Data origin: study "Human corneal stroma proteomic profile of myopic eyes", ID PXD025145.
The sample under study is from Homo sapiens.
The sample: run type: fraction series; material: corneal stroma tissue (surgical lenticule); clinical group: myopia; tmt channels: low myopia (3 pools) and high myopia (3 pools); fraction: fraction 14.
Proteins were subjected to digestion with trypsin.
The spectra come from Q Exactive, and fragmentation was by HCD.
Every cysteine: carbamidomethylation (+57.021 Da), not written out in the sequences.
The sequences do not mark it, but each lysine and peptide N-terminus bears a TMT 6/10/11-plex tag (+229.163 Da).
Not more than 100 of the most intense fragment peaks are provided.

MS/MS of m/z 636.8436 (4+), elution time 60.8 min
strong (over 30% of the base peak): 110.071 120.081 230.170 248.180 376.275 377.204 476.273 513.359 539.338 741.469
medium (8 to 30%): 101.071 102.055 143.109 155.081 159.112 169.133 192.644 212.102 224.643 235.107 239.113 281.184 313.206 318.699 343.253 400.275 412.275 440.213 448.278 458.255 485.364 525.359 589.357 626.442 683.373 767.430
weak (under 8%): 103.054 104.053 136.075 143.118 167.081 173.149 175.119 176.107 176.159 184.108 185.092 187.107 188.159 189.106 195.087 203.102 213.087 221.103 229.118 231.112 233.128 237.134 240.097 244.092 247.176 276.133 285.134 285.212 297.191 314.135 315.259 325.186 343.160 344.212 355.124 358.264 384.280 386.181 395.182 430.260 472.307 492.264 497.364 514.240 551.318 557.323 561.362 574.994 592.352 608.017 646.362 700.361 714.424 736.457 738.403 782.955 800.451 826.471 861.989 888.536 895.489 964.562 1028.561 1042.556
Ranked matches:
1. M[+15.9949]VIPGGIDVHTHFQMPYK 99%
Formula: C111[13C]8H184N26[15N]2O29S2
Theoretical neutral mass: 2543.3435 Da
Error: +0.7 ppm
From protein: Dihydropyrimidinase-related protein 3 (DPYSL3, Q14195)
Neutral mass: 2543.345 Da
Residues the ladder does not order: P4-G6, I7-D8, V9-T11
Interpreted peaks:
m/z 101.07: imm Q
m/z 104.05: imm M
m/z 110.07: imm H
m/z 120.08: imm F
m/z 136.08: imm Y
m/z 212.10: int PGG
m/z 230.17: whole tag
m/z 318.70: y(3)++
m/z 325.19: int IPGG
m/z 343.16: int GGID
m/z 358.26: y(1)-H2O
m/z 376.28: y(1)
m/z 377.20: b(1)
m/z 386.18: int THF
m/z 412.28: b(2)-CH4SO
m/z 440.21: int PGGID
m/z 448.28: a(2)
m/z 476.27: b(2)
m/z 514.24: int THFQ
m/z 525.36: b(3)-CH4SO
m/z 539.34: y(2)
m/z 561.36: a(3)
m/z 589.36: b(3)
m/z 683.37: b(11)++
m/z 700.36: y(9)-H2O++
m/z 736.46: b(6)-CH4SO
m/z 767.43: y(4)
m/z 800.45: b(6)
m/z 895.49: y(5)
m/z 964.56: b(8)-CH4SO
m/z 1028.56: b(8)
m/z 1042.56: y(6)